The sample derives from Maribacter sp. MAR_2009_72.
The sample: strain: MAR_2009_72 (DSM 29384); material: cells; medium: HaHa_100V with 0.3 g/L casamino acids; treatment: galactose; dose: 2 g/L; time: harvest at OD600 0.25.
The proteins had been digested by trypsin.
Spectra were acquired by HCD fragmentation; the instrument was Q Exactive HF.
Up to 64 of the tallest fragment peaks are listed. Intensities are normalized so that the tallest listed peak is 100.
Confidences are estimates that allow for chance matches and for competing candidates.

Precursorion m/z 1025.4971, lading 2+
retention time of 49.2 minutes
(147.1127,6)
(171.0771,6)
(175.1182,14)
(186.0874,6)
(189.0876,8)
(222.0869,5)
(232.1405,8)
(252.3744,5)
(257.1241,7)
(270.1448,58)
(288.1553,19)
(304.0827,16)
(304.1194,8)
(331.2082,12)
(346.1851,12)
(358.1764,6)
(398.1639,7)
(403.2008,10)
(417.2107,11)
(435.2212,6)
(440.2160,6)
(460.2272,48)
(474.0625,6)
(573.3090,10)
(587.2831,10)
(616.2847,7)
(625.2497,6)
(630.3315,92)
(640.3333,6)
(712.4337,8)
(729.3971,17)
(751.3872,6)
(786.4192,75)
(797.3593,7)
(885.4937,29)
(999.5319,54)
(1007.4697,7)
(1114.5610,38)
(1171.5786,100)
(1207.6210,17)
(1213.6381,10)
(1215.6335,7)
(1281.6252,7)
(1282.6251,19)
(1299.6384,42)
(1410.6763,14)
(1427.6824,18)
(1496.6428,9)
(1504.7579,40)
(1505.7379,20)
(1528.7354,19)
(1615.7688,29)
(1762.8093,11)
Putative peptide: STVFSTQQGN(+0.98)NVGVGLGGGGGR 0.98
Calculated monoisotopic mass: 2048.9875 Da
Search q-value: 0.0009
Observed mass: 2048.980 Da
Residues the ladder does not order: S1-T2
Explained peaks:
(147.1127,6) [unassigned]
(171.0771,6) [b2-H2O]
(175.1182,14) [y1]
(186.0874,6) [internal QG]
(189.0876,8) [b2]
(222.0869,5) [unassigned]
(232.1405,8) [y2]
(252.3744,5) [unassigned]
(257.1241,7) [internal QQ]
(270.1448,58) [b3-H2O]
(288.1553,19) [b3]
(304.0827,16) [unassigned]
(304.1194,8) [unassigned]
(331.2082,12) [unassigned]
(346.1851,12) [y4]
(358.1764,6) [unassigned]
(398.1639,7) [unassigned]
(403.2008,10) [y5]
(417.2107,11) [b4-H2O]
(435.2212,6) [b4]
(440.2160,6) [unassigned]
(460.2272,48) [y6]
(474.0625,6) [unassigned]
(573.3090,10) [y7]
(587.2831,10) [unassigned]
(616.2847,7) [unassigned]
(625.2497,6) [unassigned]
(630.3315,92) [y8]
(640.3333,6) [unassigned]
(712.4337,8) [unassigned]
(729.3971,17) [y9]
(751.3872,6) [unassigned]
(786.4192,75) [y10]
(797.3593,7) [unassigned]
(885.4937,29) [y11]
(999.5319,54) [y12]
(1007.4697,7) [unassigned]
(1114.5610,38) [y13]
(1171.5786,100) [y14]
(1207.6210,17) [unassigned]
(1213.6381,10) [unassigned]
(1215.6335,7) [unassigned]
(1281.6252,7) [unassigned]
(1282.6251,19) [y15-NH3]
(1299.6384,42) [y15]
(1410.6763,14) [y16-NH3]
(1427.6824,18) [y16]
(1496.6428,9) [unassigned]
(1504.7579,40) [unassigned]
(1505.7379,20) [unassigned]
(1528.7354,19) [y17]
(1615.7688,29) [y18]
(1762.8093,11) [unassigned]